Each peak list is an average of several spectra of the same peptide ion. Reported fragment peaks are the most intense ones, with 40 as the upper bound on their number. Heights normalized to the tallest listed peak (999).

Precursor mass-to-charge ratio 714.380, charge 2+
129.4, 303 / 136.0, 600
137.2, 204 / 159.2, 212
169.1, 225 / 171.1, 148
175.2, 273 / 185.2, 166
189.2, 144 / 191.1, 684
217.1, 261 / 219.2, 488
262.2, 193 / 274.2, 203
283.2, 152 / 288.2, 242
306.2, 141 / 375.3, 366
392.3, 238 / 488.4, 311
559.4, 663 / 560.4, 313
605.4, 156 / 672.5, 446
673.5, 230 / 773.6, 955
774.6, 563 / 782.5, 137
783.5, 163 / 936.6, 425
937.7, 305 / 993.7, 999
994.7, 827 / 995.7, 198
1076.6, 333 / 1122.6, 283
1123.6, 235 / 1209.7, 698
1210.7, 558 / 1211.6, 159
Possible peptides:
1. FASEGYTIAILSR (confidence 99%)
Modified residues: none
Chemical formula: C65H102N16O20
Calculated monoisotopic mass: 1426.7456 Da
Intensity explained: 71%
Backbone bonds with an ion: 11 of 12
Peak labels:
136.0 Imm-Y
175.2 y1
191.1 a2
219.2 b2
262.2 y2
288.2 b3-H2O
306.2 b3
375.3 y3
488.4 y4
559.4 y5
560.4 y5 M+1
605.4 y11++
672.5 y6
673.5 y6 M+1
773.6 y7
774.6 y7 M+1
936.6 y8
937.7 y8 M+1
993.7 y9
1122.6 y10
1123.6 y10 M+1
1209.7 y11
1210.7 y11 M+1

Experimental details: The biological source of the sample is Zea mays. Which fragmentation method? HCD. The fragment scans are low resolution (about ±0.5 m/z).